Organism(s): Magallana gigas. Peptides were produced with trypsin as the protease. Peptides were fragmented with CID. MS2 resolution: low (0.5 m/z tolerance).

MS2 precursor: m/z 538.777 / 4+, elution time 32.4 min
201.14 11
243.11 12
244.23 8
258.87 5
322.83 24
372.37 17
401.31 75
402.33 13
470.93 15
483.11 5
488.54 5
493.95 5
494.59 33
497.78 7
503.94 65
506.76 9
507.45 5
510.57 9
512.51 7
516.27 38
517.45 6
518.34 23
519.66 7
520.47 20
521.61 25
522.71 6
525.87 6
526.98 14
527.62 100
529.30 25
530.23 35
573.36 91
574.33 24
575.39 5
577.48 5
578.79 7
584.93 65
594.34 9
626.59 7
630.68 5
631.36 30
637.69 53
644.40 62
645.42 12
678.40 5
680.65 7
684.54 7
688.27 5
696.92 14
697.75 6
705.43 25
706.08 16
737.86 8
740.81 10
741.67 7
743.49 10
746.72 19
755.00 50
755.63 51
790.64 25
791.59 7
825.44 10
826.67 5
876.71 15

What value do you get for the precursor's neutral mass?
2151.079 Da, where the mass equals 4 times (m/z − 1.00728).

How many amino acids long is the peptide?
19 residues long.

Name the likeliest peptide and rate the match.
NQEPVEKDKEVLVAGDPER (confidence 99%)

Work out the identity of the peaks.
243.11 b(2)+, 258.87 y(4)++, 322.83 y(6)++, 372.37 y(7)++ or b(3)+, 401.31 y(3)+, 402.33 y(3)+ iso1, 470.93 b(8)++ or b(12)+++, 503.94 b(13)+++, 516.27 y(4)+, 517.45 y(4)+ iso1, 525.87 b(9)-H2O++, 527.62 b(14)+++, 529.30 y(14)+++, 573.36 y(5)+, 574.33 y(5)+ iso1, 584.93 b(16)+++, 637.69 y(17)+++, 644.40 y(6)+, 645.42 y(6)+ iso1, 705.43 b(12)++, 743.49 y(7)+, 755.00 b(13)++, 790.64 b(14)++, 825.44 b(7)+, 876.71 b(16)++

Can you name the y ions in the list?
y3, y4, y5, y6, y7, y14 and y17.

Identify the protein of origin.
Malate dehydrogenase (CGI_10025422, K1R109), residues 283 to 301.